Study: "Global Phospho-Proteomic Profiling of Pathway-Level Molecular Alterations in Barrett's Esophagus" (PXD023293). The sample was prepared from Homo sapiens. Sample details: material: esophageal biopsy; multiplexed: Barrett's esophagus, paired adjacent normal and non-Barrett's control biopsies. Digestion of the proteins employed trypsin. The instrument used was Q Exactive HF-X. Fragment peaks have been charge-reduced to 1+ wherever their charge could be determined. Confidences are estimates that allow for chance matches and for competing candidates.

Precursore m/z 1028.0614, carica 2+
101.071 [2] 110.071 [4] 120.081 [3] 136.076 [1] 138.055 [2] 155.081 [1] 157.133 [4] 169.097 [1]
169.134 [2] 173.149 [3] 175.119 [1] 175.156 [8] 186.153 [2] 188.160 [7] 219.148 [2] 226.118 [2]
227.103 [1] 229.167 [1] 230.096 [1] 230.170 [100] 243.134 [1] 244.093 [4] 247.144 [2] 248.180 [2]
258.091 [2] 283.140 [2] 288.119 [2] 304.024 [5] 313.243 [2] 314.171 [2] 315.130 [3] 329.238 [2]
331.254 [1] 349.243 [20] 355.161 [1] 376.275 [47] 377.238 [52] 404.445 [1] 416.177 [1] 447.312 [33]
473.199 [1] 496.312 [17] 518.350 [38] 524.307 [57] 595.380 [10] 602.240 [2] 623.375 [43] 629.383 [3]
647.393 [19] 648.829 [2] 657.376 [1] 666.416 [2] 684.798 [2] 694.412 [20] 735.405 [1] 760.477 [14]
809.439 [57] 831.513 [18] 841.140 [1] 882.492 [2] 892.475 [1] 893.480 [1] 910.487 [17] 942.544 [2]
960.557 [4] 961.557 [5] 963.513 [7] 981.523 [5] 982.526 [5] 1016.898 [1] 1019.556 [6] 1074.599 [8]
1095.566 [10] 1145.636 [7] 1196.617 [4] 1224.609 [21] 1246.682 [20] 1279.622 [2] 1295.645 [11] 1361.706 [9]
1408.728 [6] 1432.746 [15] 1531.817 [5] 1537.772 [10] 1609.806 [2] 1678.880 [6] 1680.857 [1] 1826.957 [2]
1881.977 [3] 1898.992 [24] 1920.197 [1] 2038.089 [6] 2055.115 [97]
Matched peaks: [(376.275, "y1 +K[+229.1629]"), (447.312, "y2 +A"), (518.350, "y3 +A"), (647.393, "y4 +E"), (760.477, "y5 +L"), (831.513, "y6 +A"), (960.557, "y7 +E"), (1074.599, "y8 +N"), (1145.636, "y9 +A"), (1246.682, "y10 +T"), (1361.706, "y11 +D"), (1432.746, "y12 +A"), (1531.817, "y13 +V"), (1678.880, "y14 +F"), (377.238, "b1 +[+229.1629]-F"), (524.307, "b2 +F"), (623.375, "b3 +V"), (694.412, "b4 +A"), (809.439, "b5 +D"), (910.487, "b6 +T"), (981.523, "b7 +A"), (1095.566, "b8 +N"), (1224.609, "b9 +E"), (1295.645, "b10 +A"), (1408.728, "b11 +L"), (1537.772, "b12 +E"), (629.383, "y4-H2O"), (942.544, "y7-H2O"), (892.475, "b6-H2O"), (963.513, "b7-H2O"), (349.243, "a1"), (496.312, "a2"), (595.380, "a3"), (666.416, "a4"), (882.492, "a6"), (1196.617, "a9"), (1019.556, "prec-NH3^2"), (2055.115, "prec"), (219.148, "int FV-CO"), (243.134, "int LE"), (244.093, "int NE"), (247.144, "int FV"), (288.119, "int ADT"), (314.171, "int EAL"), (315.130, "int ANE"), (416.177, "int TANE"), (120.081, "immonium F"), (230.170, "cleaved tag"), (893.480, "b6-H2O 13C"), (982.526, "b7 13C")]
Suggested sequence: [+229.1629]-FFVADTANEALEAAK[+229.1629]
Confidence: very high
Lower-ranked matches: none
Modified residues: a TMT 6/10/11-plex tag on the N-terminus and a TMT 6/10/11-plex tag on K15
Chemical formula: C88[13C]8H149N19[15N]2O28
Calculated mass: 2054.1090 Da
Mass error: -0.4 ppm
Intensity explained: 88%
Backbone bonds with an ion: 14 of 14
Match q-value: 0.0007
From protein: Succinate--CoA ligase [GDP-forming] subunit beta, mitochondrial (SUCLG2, Q96I99)
Protein's organism: Homo sapiens